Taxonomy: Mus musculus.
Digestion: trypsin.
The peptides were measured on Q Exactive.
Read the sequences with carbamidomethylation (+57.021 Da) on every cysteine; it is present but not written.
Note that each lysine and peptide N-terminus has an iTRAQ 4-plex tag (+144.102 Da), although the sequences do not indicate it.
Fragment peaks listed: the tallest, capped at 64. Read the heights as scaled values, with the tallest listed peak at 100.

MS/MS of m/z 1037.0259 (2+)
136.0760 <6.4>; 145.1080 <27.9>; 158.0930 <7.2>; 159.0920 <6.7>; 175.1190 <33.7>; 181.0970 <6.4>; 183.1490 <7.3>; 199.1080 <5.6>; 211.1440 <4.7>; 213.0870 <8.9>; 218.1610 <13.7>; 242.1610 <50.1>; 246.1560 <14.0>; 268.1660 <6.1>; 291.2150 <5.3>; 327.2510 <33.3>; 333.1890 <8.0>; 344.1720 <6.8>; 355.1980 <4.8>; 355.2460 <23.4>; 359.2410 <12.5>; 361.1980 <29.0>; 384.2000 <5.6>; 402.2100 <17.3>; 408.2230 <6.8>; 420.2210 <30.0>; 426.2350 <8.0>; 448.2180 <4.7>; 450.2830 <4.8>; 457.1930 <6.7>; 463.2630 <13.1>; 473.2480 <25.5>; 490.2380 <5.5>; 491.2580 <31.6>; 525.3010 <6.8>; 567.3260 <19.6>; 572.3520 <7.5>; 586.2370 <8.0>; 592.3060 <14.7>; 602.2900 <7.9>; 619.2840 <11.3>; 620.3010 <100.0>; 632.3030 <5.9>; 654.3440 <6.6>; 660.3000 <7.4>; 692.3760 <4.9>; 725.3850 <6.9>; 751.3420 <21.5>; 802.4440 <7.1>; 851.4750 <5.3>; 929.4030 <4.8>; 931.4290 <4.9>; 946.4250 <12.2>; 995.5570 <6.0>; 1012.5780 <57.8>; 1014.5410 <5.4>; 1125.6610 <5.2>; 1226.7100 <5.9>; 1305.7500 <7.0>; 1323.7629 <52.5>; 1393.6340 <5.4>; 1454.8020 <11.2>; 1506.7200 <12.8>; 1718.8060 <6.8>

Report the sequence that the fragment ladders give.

The precursor, m/z 1037.0259 with charge state 2+, has neutral mass 2072.037 Da.

Take water plus a proton (19.018) as the start and read the y series from the C-terminus:
y1 175.1190: +156.1012 = R
y2 361.1980: +186.0790 = W
y3 490.2380: +129.0400 = E
y4 619.2840: +129.0460 = E
y(n) 946.4250: +327.1410 = a gap of unknown composition
y(n) 1393.6340: +447.2090 = a gap of unknown composition
y(n) 1506.7200: +113.0860 = L/I
y(n) 1718.8060: +212.0860 = a gap consistent with D + P
Last y ion to whole peptide (MH+): 354.24 = a gap consistent with L/I + P, after taking off the terminal +144.10

Take a proton (1.007) as the start and read the b series from the N-terminus:
b1 242.1610: +241.1537 = P with the terminal +144.10
b2 355.2460: +113.0850 = L/I
b4 567.3260: +212.0800 = a gap consistent with D + P
b(n) 851.4750: +284.1490 = a gap consistent with Q + R
b(n) 1014.5410: +163.0660 = Y

Given the precursor mass, the b ion at 851.4750 and the y ion at 1393.6340 break bonds that are 171.06 apart: a gap consistent with G + N
Given the precursor mass, the b ion at 1014.5410 and the y ion at 946.4250 break bonds that are 113.09 apart: L/I

So far the sequence reads PL{212.0800}L{171.06}YL{327.1410}EEWR, with masses in place of the unread parts. I and L are not distinguished.

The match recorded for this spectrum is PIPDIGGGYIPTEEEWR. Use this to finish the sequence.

The gap of 212.0800 is PD, calculated 212.080.
The gap of 171.06 is GGG, calculated 171.064.
The gap of 327.1410 is PTE, calculated 327.143.
The whole peptide comes to 2072.034 Da, against 2072.037 measured.

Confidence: secure, 99%
Fragment annotation:
242.1610 b1
175.1190 y1
327.2510 a2
361.1980 y2
145.1080 intact tag
355.2460 b2
567.3260 b4
1506.7200 y13
946.4250 y7
619.2840 y4
586.2370 PTEEE internal
660.3000 y11-NH3^2+
158.0930 y1-NH3
344.1720 y2-NH3
1718.8060 y15
457.1930 PTEE internal
159.0920 imm(W)
136.0760 imm(Y)
490.2380 y3
1393.6340 y12
1014.5410 b9
851.4750 b8
929.4030 y7-NH3